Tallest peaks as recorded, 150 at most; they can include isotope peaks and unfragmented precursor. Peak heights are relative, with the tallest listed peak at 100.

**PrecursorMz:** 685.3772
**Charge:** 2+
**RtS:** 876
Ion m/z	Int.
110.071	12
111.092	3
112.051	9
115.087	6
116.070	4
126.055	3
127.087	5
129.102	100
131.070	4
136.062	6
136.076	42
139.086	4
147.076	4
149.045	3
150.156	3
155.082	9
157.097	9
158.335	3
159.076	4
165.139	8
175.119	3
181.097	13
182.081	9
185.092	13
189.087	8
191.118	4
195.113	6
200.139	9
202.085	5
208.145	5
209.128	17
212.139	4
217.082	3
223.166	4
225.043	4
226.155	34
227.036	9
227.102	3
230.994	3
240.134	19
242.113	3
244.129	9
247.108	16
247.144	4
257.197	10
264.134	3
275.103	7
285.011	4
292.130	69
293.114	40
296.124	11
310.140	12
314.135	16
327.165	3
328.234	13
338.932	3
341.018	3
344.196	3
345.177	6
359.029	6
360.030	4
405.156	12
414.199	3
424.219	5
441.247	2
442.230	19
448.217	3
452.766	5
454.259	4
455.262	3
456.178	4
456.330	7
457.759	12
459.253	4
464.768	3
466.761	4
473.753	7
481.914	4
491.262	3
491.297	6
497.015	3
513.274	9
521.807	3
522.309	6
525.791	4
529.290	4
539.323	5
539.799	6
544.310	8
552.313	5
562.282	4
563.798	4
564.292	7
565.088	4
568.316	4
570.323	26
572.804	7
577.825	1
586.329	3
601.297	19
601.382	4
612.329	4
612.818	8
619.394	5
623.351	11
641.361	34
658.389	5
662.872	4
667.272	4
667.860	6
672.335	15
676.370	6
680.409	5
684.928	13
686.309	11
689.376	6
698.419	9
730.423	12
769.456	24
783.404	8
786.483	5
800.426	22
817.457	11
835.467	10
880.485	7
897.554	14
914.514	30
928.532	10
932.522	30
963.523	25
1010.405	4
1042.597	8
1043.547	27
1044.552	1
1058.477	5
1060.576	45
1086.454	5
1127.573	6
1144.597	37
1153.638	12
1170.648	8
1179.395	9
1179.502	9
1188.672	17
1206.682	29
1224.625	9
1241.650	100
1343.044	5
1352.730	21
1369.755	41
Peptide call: KPSEKKAKYQY
P(correct): 99%
Modifications: none
Formula: C63H100N16O18
Intensity explained: 47%
Backbone bonds with an ion: 10 of 10
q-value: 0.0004
Protein's organism: Homo sapiens
What each peak is: 182.08 y1, 310.14 y2, 601.30 y4, 672.34 y5, 800.43 y6, 928.53 y7, 464.77 y7^2, 529.29 y8^2, 1144.60 y9, 572.80 y9^2, 1241.65 y10, 226.16 b2, 442.23 b4, 570.32 b5, 698.42 b6, 769.46 b7, 897.55 b8, 1188.67 b10, 292.13 y2-H2O, 293.11 y2-NH3, 456.18 y3-NH3, 783.40 y6-NH3, 1127.57 y9-NH3, 563.80 y9-H2O^2, 564.29 y9-NH3^2, 1224.63 y10-NH3, 612.33 y10-H2O^2, 612.82 y10-NH3^2, 208.15 b2-H2O, 209.13 b2-NH3, 424.22 b4-H2O, 552.31 b5-H2O, 680.41 b6-H2O, 1042.60 b9-H2O, 521.81 b9-H2O^2, 586.33 b10-NH3^2, 676.37 p-H2O^2, 1369.76 p, 296.12 PSE-H2O internal, 314.14 PSE internal, 327.17 SEK-H2O internal, 328.23 KKA internal, 345.18 SEK internal, 456.33 KKAK internal, 491.26 AKYQ internal, 491.30 KAKY internal, 641.36 PSEKKA internal, 136.08 imm(Y)

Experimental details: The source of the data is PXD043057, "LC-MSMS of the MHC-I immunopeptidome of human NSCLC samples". Source organism: Homo sapiens. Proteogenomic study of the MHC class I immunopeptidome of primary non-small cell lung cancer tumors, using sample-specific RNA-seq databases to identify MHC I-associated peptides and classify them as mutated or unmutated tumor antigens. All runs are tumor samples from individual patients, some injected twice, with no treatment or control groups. The analysis was done without digesting the sample with a protease. The peptides were measured on orbitrap.